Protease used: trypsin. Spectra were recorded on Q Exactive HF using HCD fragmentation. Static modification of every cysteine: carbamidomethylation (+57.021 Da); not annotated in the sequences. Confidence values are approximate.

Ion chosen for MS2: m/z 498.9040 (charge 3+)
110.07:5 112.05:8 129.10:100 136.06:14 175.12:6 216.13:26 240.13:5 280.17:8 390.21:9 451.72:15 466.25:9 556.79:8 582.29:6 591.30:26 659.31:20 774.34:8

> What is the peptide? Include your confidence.
SKS[Phospho]PLKDGPDSQR (0.99)

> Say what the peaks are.
175.12 y1
216.13 b2
390.21 y3
451.72 y8^2
466.25 p-H3PO4^3
556.79 y10^2
591.30 y11-H3PO4^2
659.31 y6
774.34 y7

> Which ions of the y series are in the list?
y1, y3, y6, y7, y8 and y10.

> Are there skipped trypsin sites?
Missed cleavages: 2; C-terminal to K2 and K6.

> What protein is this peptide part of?
Ulp1 protease family, C-terminal catalytic domain containing protein (CELE_Y94H6A.10, Q75MI6), residues 34 to 46.